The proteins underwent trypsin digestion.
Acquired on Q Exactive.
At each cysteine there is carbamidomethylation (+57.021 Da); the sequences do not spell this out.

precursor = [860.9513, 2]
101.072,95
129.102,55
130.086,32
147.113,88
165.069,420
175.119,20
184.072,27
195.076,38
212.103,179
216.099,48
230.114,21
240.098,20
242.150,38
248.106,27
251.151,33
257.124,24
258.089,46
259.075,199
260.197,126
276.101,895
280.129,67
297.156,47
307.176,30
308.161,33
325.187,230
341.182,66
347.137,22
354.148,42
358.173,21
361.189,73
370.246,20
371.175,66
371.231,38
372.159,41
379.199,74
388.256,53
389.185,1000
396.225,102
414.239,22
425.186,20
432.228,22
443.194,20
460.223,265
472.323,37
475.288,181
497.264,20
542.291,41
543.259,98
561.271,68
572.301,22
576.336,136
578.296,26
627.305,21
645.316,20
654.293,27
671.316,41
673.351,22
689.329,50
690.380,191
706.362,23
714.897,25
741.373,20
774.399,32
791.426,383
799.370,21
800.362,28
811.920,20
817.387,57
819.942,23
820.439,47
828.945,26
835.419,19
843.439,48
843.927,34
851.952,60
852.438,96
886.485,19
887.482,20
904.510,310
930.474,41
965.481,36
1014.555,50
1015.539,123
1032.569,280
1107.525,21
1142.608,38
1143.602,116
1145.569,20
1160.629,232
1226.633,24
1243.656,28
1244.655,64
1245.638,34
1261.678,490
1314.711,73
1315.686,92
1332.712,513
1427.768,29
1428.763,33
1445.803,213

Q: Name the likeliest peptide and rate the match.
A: M[+15.9949]QLATQQLTNTSQLK (0.99)

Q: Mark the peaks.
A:
ion	m/z
y_1	147.113
y_2	260.197
y_3	388.256
y_4	475.288
y_5	576.336
y_6	690.380
y_7	791.426
y_8	904.510
y_9	1032.569
y_10	1160.629
y_11	1261.678
y_12	1332.712
y_13	1445.803
b_2	276.101
b_3	389.185
b_4	460.223
b_5	561.271
b_6	689.329
b_7	817.387
b_8	930.474
b_10	1145.569
y_1-H2O	129.102
y_1-NH3	130.086
y_3-H2O	370.246
y_3-NH3	371.231
y_6-NH3	673.351
y_7-NH3	774.399
y_8-NH3	887.482
y_9-H2O	1014.555
y_9-NH3	1015.539
y_10-H2O	1142.608
y_10-NH3	1143.602
y_10-NH3^2	572.301
y_11-H2O	1243.656
y_11-NH3	1244.655
y_12-H2O	1314.711
y_12-NH3	1315.686
y_13-NH3	1428.763
b_2-CH4SO	212.103
b_2-H2O	258.089
b_2-NH3	259.075
b_3-CH4SO	325.187
b_3-H2O	371.175
b_3-NH3	372.159
b_4-CH4SO	396.225
b_4-NH3	443.194
b_5-H2O	543.259
b_6-H2O	671.316
b_7-H2O	799.370
b_7-NH3	800.362
a_2	248.106
a_3	361.189
a_4	432.228
p-CH4SO^2	828.945
p-H2O^2	851.952
p-NH3^2	852.438
internal TN	216.099
internal TQ	230.114
internal QL	242.150
internal QQ	257.124
internal TQQ	358.173
imm. Q	101.072

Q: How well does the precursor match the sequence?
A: The calculated m/z equals 860.9485; accordingly, the error equals +3.2 ppm.